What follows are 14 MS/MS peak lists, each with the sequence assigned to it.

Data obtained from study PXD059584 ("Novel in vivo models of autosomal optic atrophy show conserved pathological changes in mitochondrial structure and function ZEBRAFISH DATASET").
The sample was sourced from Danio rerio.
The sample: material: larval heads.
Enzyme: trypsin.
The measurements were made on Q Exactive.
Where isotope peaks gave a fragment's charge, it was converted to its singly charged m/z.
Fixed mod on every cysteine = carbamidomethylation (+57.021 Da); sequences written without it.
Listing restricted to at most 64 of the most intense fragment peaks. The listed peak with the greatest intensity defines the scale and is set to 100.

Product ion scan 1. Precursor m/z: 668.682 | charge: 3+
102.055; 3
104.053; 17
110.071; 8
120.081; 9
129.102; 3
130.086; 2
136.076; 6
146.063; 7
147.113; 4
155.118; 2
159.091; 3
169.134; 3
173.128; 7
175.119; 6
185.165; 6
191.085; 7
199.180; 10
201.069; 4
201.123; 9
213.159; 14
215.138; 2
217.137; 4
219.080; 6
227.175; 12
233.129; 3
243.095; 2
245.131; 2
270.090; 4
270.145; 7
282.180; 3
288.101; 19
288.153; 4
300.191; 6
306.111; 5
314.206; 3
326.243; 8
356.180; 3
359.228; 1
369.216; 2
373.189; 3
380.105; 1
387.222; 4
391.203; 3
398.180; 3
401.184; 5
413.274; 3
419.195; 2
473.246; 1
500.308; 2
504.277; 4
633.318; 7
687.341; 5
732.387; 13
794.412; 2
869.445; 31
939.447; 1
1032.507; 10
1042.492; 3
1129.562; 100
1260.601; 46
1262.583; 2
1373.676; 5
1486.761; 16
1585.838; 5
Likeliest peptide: MSSLVLIMPYHVESLER
Confidence: near certain
Explained intensity: 87%
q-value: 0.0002
Protein's organism: Danio rerio
Assignments: 175.119 y1, 504.277 y4, 633.318 y5, 732.387 y6, 869.445 y7, 1032.507 y8, 1129.562 y9, 1260.601 y10, 1373.676 y11, 687.341 y11^2, 1486.761 y12, 1585.838 y13, 219.080 b2, 306.111 b3, 419.195 b4, 201.069 b2-H2O, 288.101 b3-H2O, 401.184 b4-H2O, 191.085 a2, 391.203 a4, 173.128 internal SL-CO, 185.165 internal LV-CO, 199.180 internal LI-CO, 201.123 internal SL, 213.159 internal LV, 217.137 internal IM-CO, 227.175 internal LI, 245.131 internal IM, 270.145 internal SSL-H2O, 282.180 internal SLV-H2O, 288.153 internal SSL, 300.191 internal SLV, 326.243 internal LVL, 387.222 internal SSLV, 398.180 internal PYH, 413.274 internal SLVL, 102.055 E immonium, 104.053 M immonium, 110.071 H immonium, 136.076 Y immonium

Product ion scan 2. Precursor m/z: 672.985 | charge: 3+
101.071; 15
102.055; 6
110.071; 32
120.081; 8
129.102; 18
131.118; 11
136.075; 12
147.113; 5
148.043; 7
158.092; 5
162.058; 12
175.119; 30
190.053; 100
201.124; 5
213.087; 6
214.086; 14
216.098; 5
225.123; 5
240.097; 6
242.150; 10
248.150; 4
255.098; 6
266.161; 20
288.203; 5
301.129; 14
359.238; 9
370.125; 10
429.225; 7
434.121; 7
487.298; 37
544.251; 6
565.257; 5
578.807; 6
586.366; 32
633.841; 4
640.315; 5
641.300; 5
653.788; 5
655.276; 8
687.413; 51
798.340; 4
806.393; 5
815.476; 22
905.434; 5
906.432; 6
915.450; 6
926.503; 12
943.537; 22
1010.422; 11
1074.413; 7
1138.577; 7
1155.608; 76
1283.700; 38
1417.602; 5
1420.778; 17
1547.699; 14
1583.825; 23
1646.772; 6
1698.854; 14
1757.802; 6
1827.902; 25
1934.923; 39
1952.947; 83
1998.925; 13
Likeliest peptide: [Acetyl]-M[Oxidation]EDYHKPDQQTVQALR
Confidence: near certain
Explained intensity: 69%
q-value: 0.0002
Protein's organism: Danio rerio
Assignments: 175.119 y1, 288.203 y2, 359.238 y3, 487.298 y4, 586.366 y5, 687.413 y6, 815.476 y7, 943.537 y8, 1155.608 y10, 1283.700 y11, 1420.778 y12, 1583.825 y13, 1698.854 y14, 1827.902 y15, 190.053 b1, 434.121 b3, 1074.413 b8, 158.092 y1-NH3, 926.503 y8-NH3, 1138.577 y10-NH3, 633.841 y11-NH3^2, 255.098 b2-CH4SO, 370.125 b3-CH4SO, 798.340 b6-CH4SO, 1010.422 b8-CH4SO, 162.058 a1, 201.124 internal TV, 213.087 internal PD, 266.161 internal HK, 301.129 internal YH, 429.225 internal YHK, 544.251 internal DYHK, 101.071 Q immonium, 102.055 E immonium, 110.071 H immonium, 136.075 Y immonium

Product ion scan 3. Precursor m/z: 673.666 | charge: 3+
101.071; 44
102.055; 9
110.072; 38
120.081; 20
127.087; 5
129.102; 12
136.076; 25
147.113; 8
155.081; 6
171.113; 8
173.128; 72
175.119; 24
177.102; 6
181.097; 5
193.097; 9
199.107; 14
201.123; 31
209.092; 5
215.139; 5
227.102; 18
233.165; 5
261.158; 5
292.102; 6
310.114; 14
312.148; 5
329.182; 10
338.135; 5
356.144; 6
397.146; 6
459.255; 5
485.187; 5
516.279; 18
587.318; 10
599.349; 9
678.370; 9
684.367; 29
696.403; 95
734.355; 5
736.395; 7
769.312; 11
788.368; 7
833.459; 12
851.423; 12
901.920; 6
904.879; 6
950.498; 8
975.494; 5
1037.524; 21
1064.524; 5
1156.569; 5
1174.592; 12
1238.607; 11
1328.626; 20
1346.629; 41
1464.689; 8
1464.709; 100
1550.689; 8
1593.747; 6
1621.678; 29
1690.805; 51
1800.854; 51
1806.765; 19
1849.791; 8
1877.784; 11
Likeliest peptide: TVQPEPEEEFHPPLVDR
Confidence: near certain
Explained intensity: 60%
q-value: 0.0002
Protein's organism: Danio rerio
Assignments: 175.119 y1, 599.349 y5, 696.403 y6, 833.459 y7, 1238.607 y10, 1464.709 y12, 1593.747 y13, 1690.805 y14, 201.123 b2, 329.182 b3, 788.368 y13-H2O^2, 1800.854 y15-H2O, 173.128 a2, 199.107 internal PE-CO, 209.092 internal PE-H2O, 227.102 internal PE, 338.135 internal EPE-H2O, 356.144 internal EPE, 485.187 internal EPEE, 769.312 internal PEEEFH, 101.071 Q immonium, 102.055 E immonium, 110.072 H immonium, 120.081 F immonium

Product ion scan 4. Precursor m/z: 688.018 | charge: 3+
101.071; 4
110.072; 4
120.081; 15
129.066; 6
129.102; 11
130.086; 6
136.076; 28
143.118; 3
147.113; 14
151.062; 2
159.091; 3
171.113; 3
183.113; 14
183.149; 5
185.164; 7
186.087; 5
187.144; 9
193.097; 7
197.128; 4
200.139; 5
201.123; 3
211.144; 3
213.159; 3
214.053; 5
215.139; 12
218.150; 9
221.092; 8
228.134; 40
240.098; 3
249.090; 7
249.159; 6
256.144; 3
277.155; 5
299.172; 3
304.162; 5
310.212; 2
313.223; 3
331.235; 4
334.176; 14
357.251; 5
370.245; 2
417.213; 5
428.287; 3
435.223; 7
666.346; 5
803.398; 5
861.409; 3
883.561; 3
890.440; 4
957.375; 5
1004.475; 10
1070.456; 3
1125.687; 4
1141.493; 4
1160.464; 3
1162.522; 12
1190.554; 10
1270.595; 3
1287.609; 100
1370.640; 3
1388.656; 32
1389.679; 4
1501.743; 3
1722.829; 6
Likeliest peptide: GAVLGYITPWNSHGYDIAK
Confidence: near certain
Explained intensity: 76%
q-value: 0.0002
Protein's organism: Danio rerio
Assignments: 147.113 y1, 218.150 y2, 331.235 y3, 666.346 y6, 803.398 y7, 890.440 y8, 1004.475 y9, 1190.554 y10, 1287.609 y11, 1388.656 y12, 1501.743 y13, 861.409 y15^2, 129.066 b2, 228.134 b3, 129.102 y1-H2O, 130.086 y1-NH3, 201.123 y2-NH3, 313.223 y3-H2O, 1270.595 y11-NH3, 1370.640 y12-H2O, 101.071 a2, 200.139 a3, 143.118 internal AV-CO, 171.113 internal AV, 185.164 internal VL-CO, 187.144 internal IT-CO, 193.097 internal GY-CO, 197.128 internal IT-H2O, 213.159 internal VL, 215.139 internal IT, 221.092 internal GY, 249.159 internal YI-CO, 277.155 internal YI, 334.176 internal LGY, 435.223 internal GYIT, 110.072 H immonium, 136.076 Y immonium, 159.091 W immonium

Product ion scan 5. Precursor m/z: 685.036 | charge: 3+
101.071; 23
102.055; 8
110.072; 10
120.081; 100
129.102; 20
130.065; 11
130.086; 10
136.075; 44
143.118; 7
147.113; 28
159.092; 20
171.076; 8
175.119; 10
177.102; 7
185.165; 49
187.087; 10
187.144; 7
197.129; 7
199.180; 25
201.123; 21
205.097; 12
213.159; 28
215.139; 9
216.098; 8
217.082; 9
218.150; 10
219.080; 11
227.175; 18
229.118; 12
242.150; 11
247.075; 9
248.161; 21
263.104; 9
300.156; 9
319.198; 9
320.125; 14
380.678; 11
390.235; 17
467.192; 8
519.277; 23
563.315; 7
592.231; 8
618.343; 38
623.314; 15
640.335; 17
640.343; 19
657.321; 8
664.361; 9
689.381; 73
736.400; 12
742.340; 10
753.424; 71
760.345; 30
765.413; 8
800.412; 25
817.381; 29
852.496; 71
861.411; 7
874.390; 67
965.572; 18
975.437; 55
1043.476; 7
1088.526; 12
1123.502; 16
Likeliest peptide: QGVQQVLVLITGGPSQDDAK
Confidence: near certain
Explained intensity: 39%
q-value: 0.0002
Protein's organism: Danio rerio
Assignments: 147.113 y1, 218.150 y2, 760.345 y7, 380.678 y7^2, 874.390 y9, 975.437 y10, 1088.526 y11, 640.343 b6, 753.424 b7, 852.496 b8, 965.572 b9, 129.102 y1-H2O, 130.086 y1-NH3, 201.123 y2-NH3, 742.340 y7-H2O, 623.314 b6-NH3, 736.400 b7-NH3, 101.071 a1, 216.098 internal TGG

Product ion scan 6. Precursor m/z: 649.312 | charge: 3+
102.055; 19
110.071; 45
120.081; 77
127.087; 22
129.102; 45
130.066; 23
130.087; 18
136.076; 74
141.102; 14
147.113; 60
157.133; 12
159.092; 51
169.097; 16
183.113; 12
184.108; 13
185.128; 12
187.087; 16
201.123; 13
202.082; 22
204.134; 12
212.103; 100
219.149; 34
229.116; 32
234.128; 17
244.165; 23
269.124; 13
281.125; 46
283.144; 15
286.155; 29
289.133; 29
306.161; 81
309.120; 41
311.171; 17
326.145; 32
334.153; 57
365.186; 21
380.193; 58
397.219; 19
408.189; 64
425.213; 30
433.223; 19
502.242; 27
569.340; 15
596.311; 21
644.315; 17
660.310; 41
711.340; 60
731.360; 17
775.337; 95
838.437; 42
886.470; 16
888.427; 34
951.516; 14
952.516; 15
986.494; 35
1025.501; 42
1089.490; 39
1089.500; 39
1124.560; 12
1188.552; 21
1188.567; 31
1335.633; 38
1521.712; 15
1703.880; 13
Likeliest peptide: GGPNVWFVSNIDGTHM[Oxidation]AK
Confidence: near certain
Explained intensity: 66%
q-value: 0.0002
Protein's organism: Danio rerio
Assignments: 147.113 y1, 365.186 y3, 502.242 y4, 660.310 y6, 775.337 y7, 888.427 y8, 1089.500 y10, 1188.567 y11, 1335.633 y12, 1521.712 y13, 212.103 b3, 326.145 b4, 425.213 b5, 129.102 y1-H2O, 130.087 y1-NH3, 201.123 y2-NH3, 596.311 y6-CH4SO, 711.340 y7-CH4SO, 1025.501 y10-CH4SO, 309.120 b4-NH3, 408.189 b5-NH3, 184.108 a3, 397.219 a5, 202.082 internal SN, 229.116 internal ID, 269.124 internal GPN, 286.155 internal VW, 306.161 internal WF-CO, 311.171 internal PNV, 334.153 internal WF, 433.223 internal VWF, 644.315 internal PNVWF, 110.071 H immonium, 120.081 F immonium, 159.092 W immonium

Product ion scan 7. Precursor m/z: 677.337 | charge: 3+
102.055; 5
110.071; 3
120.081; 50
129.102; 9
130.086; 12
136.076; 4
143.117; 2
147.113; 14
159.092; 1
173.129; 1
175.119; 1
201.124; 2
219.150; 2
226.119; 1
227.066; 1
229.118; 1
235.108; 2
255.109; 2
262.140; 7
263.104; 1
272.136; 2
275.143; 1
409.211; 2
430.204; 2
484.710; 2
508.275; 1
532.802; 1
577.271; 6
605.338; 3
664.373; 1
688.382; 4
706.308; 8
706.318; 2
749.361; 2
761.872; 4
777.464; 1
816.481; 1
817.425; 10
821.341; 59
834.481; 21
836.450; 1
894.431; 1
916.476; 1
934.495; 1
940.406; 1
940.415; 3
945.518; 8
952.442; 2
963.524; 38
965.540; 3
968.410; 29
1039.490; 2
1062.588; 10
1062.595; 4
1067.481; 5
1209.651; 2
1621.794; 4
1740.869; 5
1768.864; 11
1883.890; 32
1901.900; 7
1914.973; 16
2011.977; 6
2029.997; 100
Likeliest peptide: DRGTFEDFVEGLRVFDK
Confidence: near certain
Explained intensity: 86%
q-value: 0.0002
Protein's organism: Danio rerio
Assignments: 147.113 y1, 262.140 y2, 409.211 y3, 508.275 y4, 664.373 y5, 777.464 y6, 834.481 y7, 963.524 y8, 1062.595 y9, 1209.651 y10, 605.338 y10^2, 1914.973 y16, 272.136 b2, 430.204 b4, 577.271 b5, 706.318 b6, 821.341 b7, 968.410 b8, 484.710 b8^2, 1067.481 b9, 761.872 b13^2, 1621.794 b14, 1768.864 b15, 1883.890 b16, 129.102 y1-H2O, 130.086 y1-NH3, 816.481 y7-H2O, 945.518 y8-H2O, 1740.869 y15-H2O, 255.109 b2-NH3, 940.415 a8, 1039.490 a9, 2029.997 precursor, 201.124 internal VE-CO, 229.118 internal VE, 235.108 internal DF-CO, 263.104 internal DF, 102.055 E immonium, 120.081 F immonium

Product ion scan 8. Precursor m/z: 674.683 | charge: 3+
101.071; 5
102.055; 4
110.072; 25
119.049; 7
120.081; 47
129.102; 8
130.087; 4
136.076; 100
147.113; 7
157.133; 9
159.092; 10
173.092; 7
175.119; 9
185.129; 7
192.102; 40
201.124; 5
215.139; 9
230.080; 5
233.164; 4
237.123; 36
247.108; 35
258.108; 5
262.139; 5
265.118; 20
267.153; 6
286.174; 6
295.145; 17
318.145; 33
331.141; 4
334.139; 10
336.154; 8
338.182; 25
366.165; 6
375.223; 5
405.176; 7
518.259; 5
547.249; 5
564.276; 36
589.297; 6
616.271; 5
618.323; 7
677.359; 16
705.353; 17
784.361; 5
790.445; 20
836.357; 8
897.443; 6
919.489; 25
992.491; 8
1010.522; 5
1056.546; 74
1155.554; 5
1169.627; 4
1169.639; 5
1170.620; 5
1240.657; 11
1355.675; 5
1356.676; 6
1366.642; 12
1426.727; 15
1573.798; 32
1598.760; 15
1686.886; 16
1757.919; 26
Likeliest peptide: YTALFADAIHELLPEYR
Confidence: near certain
Explained intensity: 74%
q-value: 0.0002
Protein's organism: Danio rerio
Assignments: 175.119 y1, 338.182 y2, 564.276 y4, 677.359 y5, 790.445 y6, 919.489 y7, 1056.546 y8, 1169.627 y9, 1240.657 y10, 1426.727 y12, 1573.798 y13, 1686.886 y14, 1757.919 y15, 265.118 b2, 336.154 b3, 547.249 y4-NH3, 705.353 y12-NH3^2, 247.108 b2-H2O, 318.145 b3-H2O, 237.123 a2, 157.133 internal AL-CO, 173.092 internal TA, 185.129 internal AL, 258.108 internal ADA, 286.174 internal TAL, 334.139 internal FAD, 405.176 internal FADA, 102.055 E immonium, 110.072 H immonium, 120.081 F immonium, 136.076 Y immonium, 1170.620 y9 13C

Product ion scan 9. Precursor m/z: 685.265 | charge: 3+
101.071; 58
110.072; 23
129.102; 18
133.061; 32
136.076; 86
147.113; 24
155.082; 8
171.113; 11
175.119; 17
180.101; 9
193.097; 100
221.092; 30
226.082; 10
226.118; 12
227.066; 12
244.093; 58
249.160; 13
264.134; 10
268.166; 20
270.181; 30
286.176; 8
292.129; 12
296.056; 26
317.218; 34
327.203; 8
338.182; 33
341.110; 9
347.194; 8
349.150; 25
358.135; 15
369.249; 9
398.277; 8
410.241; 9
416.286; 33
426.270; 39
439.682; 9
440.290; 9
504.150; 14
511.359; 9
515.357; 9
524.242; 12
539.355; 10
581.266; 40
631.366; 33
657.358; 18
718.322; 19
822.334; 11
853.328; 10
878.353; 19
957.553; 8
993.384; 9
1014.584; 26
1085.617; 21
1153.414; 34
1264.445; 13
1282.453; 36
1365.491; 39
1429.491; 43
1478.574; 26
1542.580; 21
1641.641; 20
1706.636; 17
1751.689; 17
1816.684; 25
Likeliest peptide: GYQYLM[Oxidation]ECDCHGGEYR
Confidence: near certain
Explained intensity: 58%
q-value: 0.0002
Protein's organism: Danio rerio
Assignments: 175.119 y1, 338.182 y2, 524.242 y4, 581.266 y5, 718.322 y6, 878.353 y7, 439.682 y7^2, 993.384 y8, 1153.414 y9, 1282.453 y10, 1429.491 y11, 1542.580 y12, 853.328 y13^2, 221.092 b2, 349.150 b3, 1264.445 y10-H2O, 1365.491 y11-CH4SO, 1478.574 y12-CH4SO, 1641.641 y13-CH4SO, 1816.684 y14-NH3, 193.097 a2, 226.082 internal GGE-H2O, 244.093 internal GGE, 264.134 internal YQ-CO, 292.129 internal YQ, 101.071 Q immonium, 110.072 H immonium, 136.076 Y immonium

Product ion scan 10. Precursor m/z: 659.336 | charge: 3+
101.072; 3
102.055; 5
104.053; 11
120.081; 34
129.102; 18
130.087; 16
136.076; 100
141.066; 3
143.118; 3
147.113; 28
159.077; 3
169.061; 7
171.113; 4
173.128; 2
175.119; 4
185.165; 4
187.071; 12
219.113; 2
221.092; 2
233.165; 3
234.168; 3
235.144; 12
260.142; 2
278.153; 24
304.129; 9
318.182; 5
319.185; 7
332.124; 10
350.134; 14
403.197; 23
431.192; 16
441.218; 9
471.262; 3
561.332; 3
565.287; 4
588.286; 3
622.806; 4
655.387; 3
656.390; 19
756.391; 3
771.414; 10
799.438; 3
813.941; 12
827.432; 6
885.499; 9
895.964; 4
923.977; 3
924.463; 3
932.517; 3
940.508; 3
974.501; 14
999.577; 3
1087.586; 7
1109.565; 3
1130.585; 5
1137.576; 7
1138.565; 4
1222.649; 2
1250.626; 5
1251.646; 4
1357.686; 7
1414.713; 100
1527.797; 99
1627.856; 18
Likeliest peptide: EGYVLGLDRLSNAFYMK
Confidence: near certain
Explained intensity: 71%
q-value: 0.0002
Protein's organism: Danio rerio
Assignments: 147.113 y1, 278.153 y2, 441.218 y3, 588.286 y4, 565.287 y9^2, 622.806 y10^2, 1357.686 y11, 1414.713 y12, 1527.797 y13, 813.941 y14^2, 923.977 y16^2, 187.071 b2, 350.134 b3, 129.102 y1-H2O, 130.087 y1-NH3, 260.142 y2-H2O, 169.061 b2-H2O, 332.124 b3-H2O, 431.192 b4-H2O, 102.055 a1, 159.077 a2, 143.118 internal LG-CO, 171.113 internal LG, 219.113 internal AF, 221.092 internal GY, 104.053 M immonium, 120.081 F immonium, 136.076 Y immonium

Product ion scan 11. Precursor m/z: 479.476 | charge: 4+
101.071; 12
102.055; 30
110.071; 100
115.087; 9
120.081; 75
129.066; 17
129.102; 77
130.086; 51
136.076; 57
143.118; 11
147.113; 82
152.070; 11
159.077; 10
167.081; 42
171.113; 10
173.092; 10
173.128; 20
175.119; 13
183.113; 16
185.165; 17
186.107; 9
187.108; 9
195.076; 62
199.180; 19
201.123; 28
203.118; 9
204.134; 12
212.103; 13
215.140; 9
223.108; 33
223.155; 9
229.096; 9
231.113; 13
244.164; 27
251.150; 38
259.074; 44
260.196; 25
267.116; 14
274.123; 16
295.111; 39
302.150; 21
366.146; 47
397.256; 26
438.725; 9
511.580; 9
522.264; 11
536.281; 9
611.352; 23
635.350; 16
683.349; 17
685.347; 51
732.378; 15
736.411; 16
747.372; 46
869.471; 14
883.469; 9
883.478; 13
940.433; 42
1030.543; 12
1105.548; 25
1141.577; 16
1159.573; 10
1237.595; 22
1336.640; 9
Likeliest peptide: M[Oxidation]FAPNTDQM[Oxidation]HVVDHLK
Confidence: very likely
Explained intensity: 41%
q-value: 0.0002
Protein's organism: Danio rerio
Assignments: 147.113 y1, 260.196 y2, 397.256 y3, 611.352 y5, 1237.595 y10, 295.111 b2, 366.146 b3, 129.102 y1-H2O, 130.086 y1-NH3, 1105.548 y9-NH3, 231.113 b2-CH4SO, 302.150 b3-CH4SO, 267.116 a2, 101.071 Q immonium, 110.071 H immonium, 120.081 F immonium

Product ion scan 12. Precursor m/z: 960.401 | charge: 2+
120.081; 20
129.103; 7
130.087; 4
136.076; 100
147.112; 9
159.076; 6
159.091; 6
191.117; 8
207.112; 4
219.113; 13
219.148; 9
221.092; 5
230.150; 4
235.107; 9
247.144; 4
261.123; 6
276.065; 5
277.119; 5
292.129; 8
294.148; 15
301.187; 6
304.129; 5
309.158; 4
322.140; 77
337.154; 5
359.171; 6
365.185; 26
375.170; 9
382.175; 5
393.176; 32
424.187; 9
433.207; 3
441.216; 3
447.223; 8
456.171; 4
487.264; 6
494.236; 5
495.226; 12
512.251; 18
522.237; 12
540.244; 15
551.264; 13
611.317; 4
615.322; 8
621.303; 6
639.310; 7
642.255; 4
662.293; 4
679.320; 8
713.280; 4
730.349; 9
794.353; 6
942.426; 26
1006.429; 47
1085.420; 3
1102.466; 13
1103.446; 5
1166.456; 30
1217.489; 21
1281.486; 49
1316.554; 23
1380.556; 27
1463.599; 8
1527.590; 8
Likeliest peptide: TGYAFVDCPDDQWAM[Oxidation]K
Confidence: near certain
Explained intensity: 90%
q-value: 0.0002
Protein's organism: Danio rerio
Assignments: 147.112 y1, 294.148 y2, 365.185 y3, 551.264 y4, 679.320 y5, 794.353 y6, 1006.429 y8, 1166.456 y9, 1281.486 y10, 1380.556 y11, 159.076 b2, 322.140 b3, 393.176 b4, 540.244 b5, 639.310 b6, 129.103 y1-H2O, 130.087 y1-NH3, 230.150 y2-CH4SO, 277.119 y2-NH3, 301.187 y3-CH4SO, 487.264 y4-CH4SO, 615.322 y5-CH4SO, 662.293 y5-NH3, 730.349 y6-CH4SO, 942.426 y8-CH4SO, 1102.466 y9-CH4SO, 1217.489 y10-CH4SO, 1316.554 y11-CH4SO, 304.129 b3-H2O, 375.170 b4-H2O, 522.237 b5-H2O, 621.303 b6-H2O, 512.251 a5, 611.317 a6, 191.117 internal AF-CO, 207.112 internal YA-CO, 219.113 internal AF, 219.148 internal FV-CO, 221.092 internal GY, 235.107 internal YA, 247.144 internal FV, 276.065 internal DC, 292.129 internal GYA, 382.175 internal YAF, 433.207 internal AFVD, 456.171 internal PDDQ, 642.255 internal PDDQW, 120.081 F immonium, 136.076 Y immonium, 159.091 W immonium

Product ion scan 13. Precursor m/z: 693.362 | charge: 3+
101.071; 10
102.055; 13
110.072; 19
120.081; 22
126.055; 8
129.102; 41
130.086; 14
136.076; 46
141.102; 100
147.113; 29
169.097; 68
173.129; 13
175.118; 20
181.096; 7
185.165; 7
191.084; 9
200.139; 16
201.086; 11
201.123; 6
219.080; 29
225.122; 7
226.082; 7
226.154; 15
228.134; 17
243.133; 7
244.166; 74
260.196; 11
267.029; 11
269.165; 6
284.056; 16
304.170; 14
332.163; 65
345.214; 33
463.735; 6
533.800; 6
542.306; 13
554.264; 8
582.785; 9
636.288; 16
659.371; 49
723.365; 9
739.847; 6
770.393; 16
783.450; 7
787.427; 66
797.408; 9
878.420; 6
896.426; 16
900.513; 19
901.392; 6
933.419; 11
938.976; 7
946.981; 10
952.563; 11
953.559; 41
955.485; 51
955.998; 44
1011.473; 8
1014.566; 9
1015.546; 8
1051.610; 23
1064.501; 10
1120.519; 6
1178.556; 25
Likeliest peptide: APPPKEDESLNIQNSLTPK
Confidence: very likely
Explained intensity: 54%
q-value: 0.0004
Protein's organism: Danio rerio
Assignments: 147.113 y1, 244.166 y2, 345.214 y3, 659.371 y6, 787.427 y7, 900.513 y8, 1014.566 y9, 955.485 y17^2, 169.097 b2, 1178.556 b11, 129.102 y1-H2O, 130.086 y1-NH3, 226.154 y2-H2O, 770.393 y7-NH3, 946.981 y17-NH3^2, 933.419 b9-H2O, 141.102 a2, 173.129 internal SL-CO, 200.139 internal LN-CO, 201.123 internal SL, 228.134 internal LN, 101.071 Q immonium, 102.055 E immonium

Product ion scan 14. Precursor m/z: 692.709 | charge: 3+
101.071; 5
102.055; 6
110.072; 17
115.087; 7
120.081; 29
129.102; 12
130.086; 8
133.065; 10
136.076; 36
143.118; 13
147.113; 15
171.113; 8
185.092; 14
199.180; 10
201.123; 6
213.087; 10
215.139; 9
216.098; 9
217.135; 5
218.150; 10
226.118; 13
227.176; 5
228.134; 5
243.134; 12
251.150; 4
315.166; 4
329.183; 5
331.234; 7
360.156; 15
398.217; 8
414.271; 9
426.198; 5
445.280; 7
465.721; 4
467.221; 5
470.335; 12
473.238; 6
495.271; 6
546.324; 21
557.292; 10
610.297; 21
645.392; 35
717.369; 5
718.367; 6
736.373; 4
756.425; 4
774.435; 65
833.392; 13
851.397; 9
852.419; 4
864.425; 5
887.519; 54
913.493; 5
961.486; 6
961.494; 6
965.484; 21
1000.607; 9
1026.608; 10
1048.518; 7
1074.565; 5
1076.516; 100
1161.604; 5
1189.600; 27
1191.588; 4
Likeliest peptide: DPFIHPGSPQIIEVTNIAK
Confidence: near certain
Explained intensity: 75%
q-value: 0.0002
Protein's organism: Danio rerio
Assignments: 147.113 y1, 218.150 y2, 331.234 y3, 445.280 y4, 546.324 y5, 645.392 y6, 774.435 y7, 887.519 y8, 1000.607 y9, 213.087 b2, 360.156 b3, 473.238 b4, 610.297 b5, 851.397 b8, 1076.516 b10, 1189.600 b11, 129.102 y1-H2O, 130.086 y1-NH3, 201.123 y2-NH3, 756.425 y7-H2O, 833.392 b8-H2O, 185.092 a2, 1048.518 a10, 1161.604 a11, 199.180 internal II-CO, 215.139 internal IE-CO, 216.098 internal TN, 226.118 internal PQ, 227.176 internal II, 228.134 internal NI, 243.134 internal IE, 251.150 internal IH, 315.166 internal VTN, 329.183 internal TNI, 398.217 internal FIH, 495.271 internal PFIH, 101.071 Q immonium, 102.055 E immonium, 110.072 H immonium, 120.081 F immonium